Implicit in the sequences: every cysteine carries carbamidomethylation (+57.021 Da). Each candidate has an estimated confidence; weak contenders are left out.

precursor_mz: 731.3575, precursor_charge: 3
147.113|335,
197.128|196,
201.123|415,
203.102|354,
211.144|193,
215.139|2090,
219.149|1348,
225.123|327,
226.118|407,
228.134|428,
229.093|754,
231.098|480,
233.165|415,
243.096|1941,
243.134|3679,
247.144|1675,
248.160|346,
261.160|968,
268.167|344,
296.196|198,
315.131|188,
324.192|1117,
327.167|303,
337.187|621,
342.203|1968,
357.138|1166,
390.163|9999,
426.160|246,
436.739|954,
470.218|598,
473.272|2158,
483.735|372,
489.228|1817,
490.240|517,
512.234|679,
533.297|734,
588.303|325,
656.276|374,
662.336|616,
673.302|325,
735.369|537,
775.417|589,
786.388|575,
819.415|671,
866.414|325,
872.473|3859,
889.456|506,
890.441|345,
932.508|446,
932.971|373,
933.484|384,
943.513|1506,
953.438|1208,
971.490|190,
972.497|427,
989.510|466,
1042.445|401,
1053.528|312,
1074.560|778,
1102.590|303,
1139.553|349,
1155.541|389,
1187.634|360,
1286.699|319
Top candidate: QEGQMVLPGLSVSMFDPQTK
P(correct): 90%
Not ruled out: none in contention
Elemental formula: C95H154N24O31S2 | Share of listed intensity explained: 14% | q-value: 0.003 | Organism: Bdellovibrio bacteriovorus | Precursor neutral mass: 2191.051 Da
Peak assignments:
147.113|335 <y1>,
197.128|196 <none>,
201.123|415 <none>,
203.102|354 <none>,
211.144|193 <none>,
215.139|2090 <none>,
219.149|1348 <none>,
225.123|327 <none>,
226.118|407 <none>,
228.134|428 <y4-18(2+)>,
229.093|754 <none>,
231.098|480 <none>,
233.165|415 <none>,
243.096|1941 <none>,
243.134|3679 <none>,
247.144|1675 <none>,
248.160|346 <y2>,
261.160|968 <none>,
268.167|344 <none>,
296.196|198 <none>,
315.131|188 <b3>,
324.192|1117 <none>,
327.167|303 <none>,
337.187|621 <none>,
342.203|1968 <none>,
357.138|1166 <none>,
390.163|9999 <none>,
426.160|246 <b4-17>,
436.739|954 <none>,
470.218|598 <none>,
473.272|2158 <y4>,
483.735|372 <none>,
489.228|1817 <none>,
490.240|517 <none>,
512.234|679 <none>,
533.297|734 <none>,
588.303|325 <y5>,
656.276|374 <b6-17>,
662.336|616 <none>,
673.302|325 <b6>,
735.369|537 <y6>,
775.417|589 <none>,
786.388|575 <b7>,
819.415|671 <none>,
866.414|325 <y7>,
872.473|3859 <none>,
889.456|506 <none>,
890.441|345 <none>,
932.508|446 <none>,
932.971|373 <none>,
933.484|384 <none>,
943.513|1506 <none>,
953.438|1208 <y8>,
971.490|190 <none>,
972.497|427 <none>,
989.510|466 <none>,
1042.445|401 <none>,
1053.528|312 <b10>,
1074.560|778 <none>,
1102.590|303 <none>,
1139.553|349 <y10>,
1155.541|389 <none>,
1187.634|360 <none>,
1286.699|319 <none>

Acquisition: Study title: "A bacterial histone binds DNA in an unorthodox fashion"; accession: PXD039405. Experimental condition: organism: Bdellovibrio bacteriovorus; material: cells; extract: whole cell extract; method: Q Exactive, HCD, 120 min gradient. The digestion used trypsin. Fragmentation = HCD.